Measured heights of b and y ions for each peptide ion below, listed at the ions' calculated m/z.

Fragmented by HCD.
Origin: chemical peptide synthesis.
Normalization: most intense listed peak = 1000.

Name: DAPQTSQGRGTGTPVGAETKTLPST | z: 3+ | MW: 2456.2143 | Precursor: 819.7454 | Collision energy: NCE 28
120.066	90 = y1;
187.071	90 = b2;
207.098	51 = y2;
284.124	51 = b3;
304.150	1000 = y3;
412.183	51 = b4;
417.234	64 = y4;
513.230	64 = b5;
550.260	26 = b11(2+);
578.771	38 = b12(2+);
600.827	782 = y12(2+);
629.295	128 = b13(2+);
646.377	64 = y6;
651.351	90 = y13(2+);
677.821	64 = b14(2+);
727.355	64 = b15(2+);
747.425	167 = y7;
755.866	38 = b16(2+);
791.384	26 = b17(2+);
865.458	154 = y18(2+);
876.467	141 = y8;
929.487	90 = y19(2+);
941.444	77 = b9;
947.504	115 = y9;
970.477	77 = b20(2+);
973.003	295 = y20(2+);
998.465	26 = b10;
1004.526	462 = y10;
1021.001	90 = b21(2+);
1023.527	475 = y21(2+);
1077.543	180 = b22(2+);
1087.556	103 = y22(2+);
1099.513	38 = b11;
1103.594	90 = y11;
1136.082	180 = y23(2+);
1156.534	51 = b12;
1200.647	256 = y12;
1257.582	333 = b13;
1301.695	26 = y13
END

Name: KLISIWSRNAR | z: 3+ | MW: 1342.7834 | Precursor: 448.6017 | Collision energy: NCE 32
175.119	60 = y1;
242.186	20 = b2;
246.156	10 = y2;
360.199	20 = y3;
395.209	30 = y6(2+);
451.751	40 = y7(2+);
495.267	330 = y8(2+);
551.809	970 = y9(2+);
608.352	1000 = y10(2+);
789.411	20 = y6;
989.528	10 = y8
END

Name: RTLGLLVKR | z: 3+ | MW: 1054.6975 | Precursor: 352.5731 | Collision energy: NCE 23
175.119	120 = y1;
201.645	140 = y3(2+);
258.156	30 = b2;
258.187	300 = y4(2+);
271.176	10 = b5(2+);
303.214	350 = y2;
314.729	60 = y5(2+);
327.719	20 = b6(2+);
343.240	60 = y6(2+);
371.240	40 = b3;
402.282	900 = y3;
428.262	690 = b4;
450.305	40 = y8(2+);
515.366	520 = y4;
541.346	1000 = b5;
628.450	20 = y5;
654.430	240 = b6;
685.472	30 = y6;
753.498	20 = b7
END